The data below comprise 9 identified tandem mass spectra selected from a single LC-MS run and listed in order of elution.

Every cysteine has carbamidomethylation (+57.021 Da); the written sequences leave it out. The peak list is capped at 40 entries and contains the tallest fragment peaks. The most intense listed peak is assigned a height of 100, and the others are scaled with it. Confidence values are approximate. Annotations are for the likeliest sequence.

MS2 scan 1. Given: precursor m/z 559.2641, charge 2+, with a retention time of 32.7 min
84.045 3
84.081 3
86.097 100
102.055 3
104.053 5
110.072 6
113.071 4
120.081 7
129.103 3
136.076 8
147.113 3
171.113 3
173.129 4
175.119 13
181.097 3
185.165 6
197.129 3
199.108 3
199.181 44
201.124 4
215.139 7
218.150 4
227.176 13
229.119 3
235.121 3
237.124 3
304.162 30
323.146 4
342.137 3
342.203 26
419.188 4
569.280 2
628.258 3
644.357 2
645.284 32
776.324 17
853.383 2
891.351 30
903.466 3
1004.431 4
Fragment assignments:
86.097	imm. L/I
199.181	a_2
645.284	y_5
304.162	y_2
891.351	y_7
342.203	b_3
776.324	y_6
227.176	b_2
175.119	y_1
104.053	imm. M
323.146	y_5²⁺
419.188	y_3
1004.431	y_8
201.124	LD-CO internal
628.258	y_5-NH3
229.119	LD internal
84.045	imm. E-H2O
102.055	imm. E
Putative peptide: LLDMPEDER
Estimated probability: 99%
Bonds covered: 7 of 8

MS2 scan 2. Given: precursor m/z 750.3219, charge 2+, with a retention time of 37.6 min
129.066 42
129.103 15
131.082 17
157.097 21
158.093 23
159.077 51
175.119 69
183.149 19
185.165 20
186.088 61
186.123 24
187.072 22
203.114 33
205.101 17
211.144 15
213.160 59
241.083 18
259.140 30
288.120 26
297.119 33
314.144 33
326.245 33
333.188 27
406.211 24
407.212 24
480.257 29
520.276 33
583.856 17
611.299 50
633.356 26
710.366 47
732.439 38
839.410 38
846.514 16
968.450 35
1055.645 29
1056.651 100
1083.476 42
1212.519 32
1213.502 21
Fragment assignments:
175.119	y_1
159.077	b_2
611.299	y_5
710.366	y_6
1083.476	y_9
839.410	y_7
968.450	y_8
1212.519	y_10
480.257	y_4
333.188	y_3
288.120	b_3
158.093	y_1-NH3
131.082	a_2
Putative peptide: TGEEDEEVMFSAR
Estimated probability: 99%
Bonds covered: 10 of 12

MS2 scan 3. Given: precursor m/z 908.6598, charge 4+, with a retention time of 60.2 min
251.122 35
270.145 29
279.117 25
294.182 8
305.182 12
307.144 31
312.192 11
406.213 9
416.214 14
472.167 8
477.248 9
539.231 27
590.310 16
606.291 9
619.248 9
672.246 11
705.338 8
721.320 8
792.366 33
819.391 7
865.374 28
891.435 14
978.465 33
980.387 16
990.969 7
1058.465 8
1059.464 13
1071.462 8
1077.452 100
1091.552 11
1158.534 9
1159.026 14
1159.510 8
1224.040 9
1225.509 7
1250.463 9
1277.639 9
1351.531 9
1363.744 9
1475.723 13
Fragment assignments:
1077.452	y_10
307.144	y_2
270.145	b_3-H2O
865.374	y_8
539.231	y_10²⁺
416.214	b_4
312.192	PTL internal
477.248	y_4
1351.531	y_12
619.248	y_11²⁺
606.291	y_5
406.213	y_3
294.182	PTL-H2O internal
472.167	PDGSD internal
721.320	y_6
Putative peptide: STVQPTLICLTAQHLCDNVENCPDGSDEAVCK
Estimated probability: 90%
Bonds covered: 10 of 31
Further peaks fit a co-eluting peptide: MFMSISDEHGDPTGELSVSDNGLMR, charge 3, m/z 909.07; its peaks: b_2 279.117, y_5 590.310, y_6 705.338, y_7 792.366, y_8 891.435, y_9 978.465, y_10 1091.552, y_14 1475.723

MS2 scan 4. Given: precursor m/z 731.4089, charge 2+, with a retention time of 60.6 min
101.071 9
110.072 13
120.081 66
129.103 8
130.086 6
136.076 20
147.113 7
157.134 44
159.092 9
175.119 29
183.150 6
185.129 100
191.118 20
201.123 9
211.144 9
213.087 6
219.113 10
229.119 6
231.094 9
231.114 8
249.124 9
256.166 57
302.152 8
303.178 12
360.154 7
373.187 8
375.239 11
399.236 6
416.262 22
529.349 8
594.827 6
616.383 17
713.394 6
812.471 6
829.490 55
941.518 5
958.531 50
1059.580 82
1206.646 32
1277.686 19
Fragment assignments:
185.129	b_2
1059.580	y_9
120.081	imm. F
256.166	b_3
829.490	y_7
958.531	y_8
157.134	a_2
1206.646	y_10
175.119	y_1
416.262	y_3
191.118	AF-CO internal
1277.686	y_11
616.383	y_5
303.178	y_2
219.113	AF internal
201.123	SI internal
249.124	FT internal
101.071	imm. Q
529.349	y_4
231.114	FT-H2O internal
229.119	EV internal
812.471	y_7-NH3
594.827	y_10-H2O²⁺
713.394	y_6-NH3
399.236	y_3-NH3
Putative peptide: LAAFTEVNSILQR
Estimated probability: 99%
Bonds covered: 10 of 12

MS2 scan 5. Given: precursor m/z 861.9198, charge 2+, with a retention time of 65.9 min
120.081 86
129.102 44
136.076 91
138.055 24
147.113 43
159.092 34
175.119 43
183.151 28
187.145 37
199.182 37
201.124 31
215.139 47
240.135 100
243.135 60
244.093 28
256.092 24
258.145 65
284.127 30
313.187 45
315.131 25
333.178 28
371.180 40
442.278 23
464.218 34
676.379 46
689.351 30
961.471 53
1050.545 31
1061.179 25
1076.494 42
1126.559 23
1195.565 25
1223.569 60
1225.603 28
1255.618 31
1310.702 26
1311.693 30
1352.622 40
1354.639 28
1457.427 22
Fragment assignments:
240.135	b_3-H2O
120.081	imm. F
258.145	b_3
1223.569	y_11
961.471	y_9
129.102	y_1-H2O
147.113	y_1
1076.494	y_10
1352.622	y_12
464.218	y_4
284.127	PDA internal
333.178	y_3
Putative peptide: GSILEFDTPDALMADK
Estimated probability: 99%
Bonds covered: 8 of 15

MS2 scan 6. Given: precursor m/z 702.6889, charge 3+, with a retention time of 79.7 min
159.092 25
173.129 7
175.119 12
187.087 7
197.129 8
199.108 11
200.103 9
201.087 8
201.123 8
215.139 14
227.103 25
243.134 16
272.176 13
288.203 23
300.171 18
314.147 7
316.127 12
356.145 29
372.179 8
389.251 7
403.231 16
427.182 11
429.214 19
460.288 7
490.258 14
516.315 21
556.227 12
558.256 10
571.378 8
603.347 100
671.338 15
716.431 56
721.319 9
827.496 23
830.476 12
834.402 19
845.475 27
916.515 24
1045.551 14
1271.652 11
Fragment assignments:
288.203	y_2
175.119	y_1
830.476	y_7
200.103	b_2
460.288	y_4
389.251	y_3
Putative peptide: AQINSVIMCMQEQLATIR
Estimated probability: 90%
Bonds covered: 6 of 17
Further peaks fit a co-eluting peptide: IWELEYPEEAEISLDRL, charge 3, m/z 702.36; its peaks: b_2 300.171, y_3 403.231, b_3 429.214, y_4 516.315, y_5 603.347, b_5 671.338, y_6 716.431, b_6 834.402, y_7 845.475, y_8 916.515, y_9 1045.551, y_11 1271.652

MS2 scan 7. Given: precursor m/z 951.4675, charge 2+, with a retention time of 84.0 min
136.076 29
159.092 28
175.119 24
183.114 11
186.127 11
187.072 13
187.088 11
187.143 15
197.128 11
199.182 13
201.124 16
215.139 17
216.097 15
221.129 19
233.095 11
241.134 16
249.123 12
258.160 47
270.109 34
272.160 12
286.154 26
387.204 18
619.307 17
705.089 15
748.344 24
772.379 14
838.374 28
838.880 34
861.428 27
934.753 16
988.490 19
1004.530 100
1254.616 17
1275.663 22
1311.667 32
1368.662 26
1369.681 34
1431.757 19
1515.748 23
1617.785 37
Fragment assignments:
1004.530	y_9
258.160	a_2
1311.667	y_12
136.076	imm. Y
159.092	imm. W
1368.662	y_13
286.154	b_2
175.119	y_1
1515.748	y_14
221.129	TF-CO internal
387.204	b_3
619.307	y_11-NH3²⁺
1254.616	y_11
201.124	VT internal
249.123	TF internal
272.160	SLA internal
183.114	VT-H2O internal
Putative peptide: WVTFGGSYPGSLAAWFR
Estimated probability: 90%
Bonds covered: 7 of 16

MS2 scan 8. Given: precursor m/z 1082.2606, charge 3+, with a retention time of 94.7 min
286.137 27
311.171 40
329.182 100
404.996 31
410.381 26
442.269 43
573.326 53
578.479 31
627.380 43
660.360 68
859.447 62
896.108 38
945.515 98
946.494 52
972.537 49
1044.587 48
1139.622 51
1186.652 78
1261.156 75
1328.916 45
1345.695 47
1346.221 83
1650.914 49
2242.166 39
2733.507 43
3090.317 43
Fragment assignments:
329.182	b_3
945.515	y_8
1186.652	y_11
1650.914	y_15
1044.587	y_9
1345.695	y_25²⁺
442.269	b_4
627.380	y_5
311.171	b_3-H2O
Putative peptide: ISQILAVENPTSVEIHDVLAAVGFNPLLER
Estimated probability: 90%
Bonds covered: 8 of 29

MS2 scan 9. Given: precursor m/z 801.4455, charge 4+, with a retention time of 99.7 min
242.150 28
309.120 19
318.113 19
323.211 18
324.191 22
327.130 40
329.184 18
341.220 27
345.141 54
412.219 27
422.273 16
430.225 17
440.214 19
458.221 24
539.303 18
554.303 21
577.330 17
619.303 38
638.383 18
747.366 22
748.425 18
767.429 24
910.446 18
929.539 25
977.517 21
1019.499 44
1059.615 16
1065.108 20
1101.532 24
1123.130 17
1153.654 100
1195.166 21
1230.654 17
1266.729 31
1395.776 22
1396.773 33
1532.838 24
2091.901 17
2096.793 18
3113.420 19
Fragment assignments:
1153.654	y_10
345.141	b_3
327.130	b_3-H2O
1396.773	y_12 isotope
1266.729	y_11
341.220	NIL internal
929.539	y_16²⁺
458.221	b_4
1532.838	y_13
1395.776	y_12
1195.166	y_21²⁺
440.214	b_4-H2O
539.303	y_4
329.184	TNI internal
638.383	y_5
577.330	y_10²⁺
Putative peptide: ETNILATAFNNGVIVLHEIPSFALVHNLR
Estimated probability: 90%
Bonds covered: 10 of 28

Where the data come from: The runs appear to be proteomic (1 µg total) injections of what may be sand samples, possibly extracted with acetic acid. They fall into two groups (e1 and e2) with three runs each. The protein sample was treated with trypsin for digestion. Fragmentation = HCD.